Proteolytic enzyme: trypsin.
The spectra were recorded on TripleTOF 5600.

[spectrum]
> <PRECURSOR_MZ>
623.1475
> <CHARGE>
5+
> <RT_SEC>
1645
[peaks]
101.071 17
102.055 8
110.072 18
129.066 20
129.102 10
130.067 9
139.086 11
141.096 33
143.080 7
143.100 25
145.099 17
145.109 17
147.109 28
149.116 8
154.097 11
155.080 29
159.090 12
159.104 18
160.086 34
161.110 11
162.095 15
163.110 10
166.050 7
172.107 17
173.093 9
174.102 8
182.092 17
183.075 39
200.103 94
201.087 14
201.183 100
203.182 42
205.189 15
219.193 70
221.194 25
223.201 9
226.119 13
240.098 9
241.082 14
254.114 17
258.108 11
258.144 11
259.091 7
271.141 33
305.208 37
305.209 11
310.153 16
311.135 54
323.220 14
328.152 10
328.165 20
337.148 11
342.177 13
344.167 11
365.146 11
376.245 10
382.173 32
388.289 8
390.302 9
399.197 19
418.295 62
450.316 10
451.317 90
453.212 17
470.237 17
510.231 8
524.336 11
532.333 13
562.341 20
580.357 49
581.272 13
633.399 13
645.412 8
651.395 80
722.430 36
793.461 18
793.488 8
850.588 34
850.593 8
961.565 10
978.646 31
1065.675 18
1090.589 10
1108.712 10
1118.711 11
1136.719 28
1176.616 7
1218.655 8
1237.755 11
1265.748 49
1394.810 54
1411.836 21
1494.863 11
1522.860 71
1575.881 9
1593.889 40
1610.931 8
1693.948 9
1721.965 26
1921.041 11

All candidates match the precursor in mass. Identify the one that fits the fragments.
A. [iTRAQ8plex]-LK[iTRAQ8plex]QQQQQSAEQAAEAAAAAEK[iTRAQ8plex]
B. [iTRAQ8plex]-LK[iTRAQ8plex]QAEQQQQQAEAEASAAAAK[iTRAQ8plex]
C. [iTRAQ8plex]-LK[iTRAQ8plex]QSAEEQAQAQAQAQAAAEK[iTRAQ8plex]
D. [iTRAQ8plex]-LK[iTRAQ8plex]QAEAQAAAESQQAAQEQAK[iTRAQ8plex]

C

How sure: very high
Annotated peaks: 101.07 [immonium Q], 102.06 [immonium E], 271.14 [internal AQA], 305.21 [whole tag], 342.18 [internal AQAA], 390.30 [a1+], 399.20 [internal QAQA], 418.30 [b1+], 451.32 [y1+], 524.34 [b4-H2O++], 562.34 [y2-H2O+], 580.36 [y2+], 633.40 [b6++], 651.40 [y3+], 722.43 [y4+], 793.46 [y5+], 850.59 [b2+], 978.65 [b3+], 1065.68 [b4+], 1118.71 [b5-H2O+], 1136.72 [b5+], 1265.75 [b6+], 1394.81 [b7+], 1494.86 [a8+], 1522.86 [b8+], 1575.88 [b9-H2O+], 1593.89 [b9+], 1721.97 [b10+], 1921.04 [b12+]